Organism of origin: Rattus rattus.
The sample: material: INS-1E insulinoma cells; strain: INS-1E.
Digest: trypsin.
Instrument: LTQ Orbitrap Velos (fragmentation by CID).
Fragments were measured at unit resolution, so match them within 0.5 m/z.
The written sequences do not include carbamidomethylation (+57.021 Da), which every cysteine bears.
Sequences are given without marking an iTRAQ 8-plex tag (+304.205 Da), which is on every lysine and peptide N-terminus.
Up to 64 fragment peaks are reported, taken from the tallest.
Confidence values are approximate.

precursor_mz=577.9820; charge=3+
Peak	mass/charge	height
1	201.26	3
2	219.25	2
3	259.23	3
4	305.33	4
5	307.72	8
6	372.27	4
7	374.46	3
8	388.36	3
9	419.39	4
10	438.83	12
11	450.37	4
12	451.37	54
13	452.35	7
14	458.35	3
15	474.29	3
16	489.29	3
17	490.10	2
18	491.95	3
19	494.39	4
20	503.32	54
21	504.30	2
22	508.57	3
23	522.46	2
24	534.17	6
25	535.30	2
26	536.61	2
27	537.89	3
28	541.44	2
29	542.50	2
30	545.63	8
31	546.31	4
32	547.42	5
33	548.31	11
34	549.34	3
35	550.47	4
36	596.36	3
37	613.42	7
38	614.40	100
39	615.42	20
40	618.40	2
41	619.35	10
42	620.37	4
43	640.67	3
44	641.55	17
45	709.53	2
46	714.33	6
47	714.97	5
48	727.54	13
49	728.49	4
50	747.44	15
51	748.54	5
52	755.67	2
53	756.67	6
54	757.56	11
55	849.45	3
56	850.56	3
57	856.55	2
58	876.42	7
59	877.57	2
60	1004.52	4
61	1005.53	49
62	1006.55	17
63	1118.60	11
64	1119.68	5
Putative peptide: NEAQEEIYK
Assignment confidence: 99%
Modified residues: only the fixed ones | Chemical formula: C62[13C]14H122N18[15N]2O25 | Intensity explained: 76% | Bond coverage: 8 of 8 | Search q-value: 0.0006 | Protein: Nucleolar GTP-binding protein 2 (Gnl2, F7ENI9) | Stretches of unproven order: none
Peak assignments: 307.72 [y2^2+], 419.39 [b1], 438.83 [b5^2+], 451.37 [y1], 452.35 [y1 isotope], 503.32 [b6^2+], 548.31 [b2], 549.34 [b2 isotope], 596.36 [y2-H2O], 614.40 [y2], 615.42 [y2 isotope], 619.35 [b3], 620.37 [b3 isotope], 641.55 [b8^2+], 709.53 [y3-H2O], 727.54 [y3], 728.49 [y3 isotope], 747.44 [b4], 748.54 [b4 isotope], 856.55 [y4], 876.42 [b5], 877.57 [b5 isotope], 1005.53 [b6], 1006.55 [b6 isotope], 1118.60 [b7], 1119.68 [b7 isotope]